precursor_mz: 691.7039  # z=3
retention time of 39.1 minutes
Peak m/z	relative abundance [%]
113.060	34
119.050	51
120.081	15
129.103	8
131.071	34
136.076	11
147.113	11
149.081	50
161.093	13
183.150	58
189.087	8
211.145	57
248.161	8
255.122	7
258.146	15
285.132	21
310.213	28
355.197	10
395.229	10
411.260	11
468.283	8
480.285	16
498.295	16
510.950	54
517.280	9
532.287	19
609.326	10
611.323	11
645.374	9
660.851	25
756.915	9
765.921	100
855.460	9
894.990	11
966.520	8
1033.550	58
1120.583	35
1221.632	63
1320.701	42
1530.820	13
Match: ERSGIPIVTSPYQIHFTK
Posterior probability: 90%
Modified residues: none
Elemental formula: C95H149N25O27
Taxon: Homo sapiens
Neutral mass: 2072.090 Da
Order not fixed by the main ion series: E1-I5, P6-I7, P11-Q13
Peak identities: 765.921 (y13^2+), 1221.632 (y10), 183.150 (int(IP-28)), 1033.550 (y8), 211.145 (int(IP)), 1320.701 (y11), 1120.583 (y9), 310.213 (int(PIV)), 660.851 (y11^2+), 532.287 (y4), 498.295 (int(PIVTS)), 258.146 (int(SGI)), 120.081 (imm. F), 1530.820 (y13), 161.093 (int(TS-28)), 136.076 (imm. Y), 611.323 (y10^2+), 147.113 (y1), 411.260 (int(PIVT)), 395.229 (y3), 355.197 (int(SGIP)), 756.915 (y13-18^2+), 645.374 (y5), 517.280 (y8^2+), 189.087 (int(TS)), 248.161 (y2), 129.103 (y1-18)

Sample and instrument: This sample is of Homo sapiens origin. Precursor fragmentation: HCD.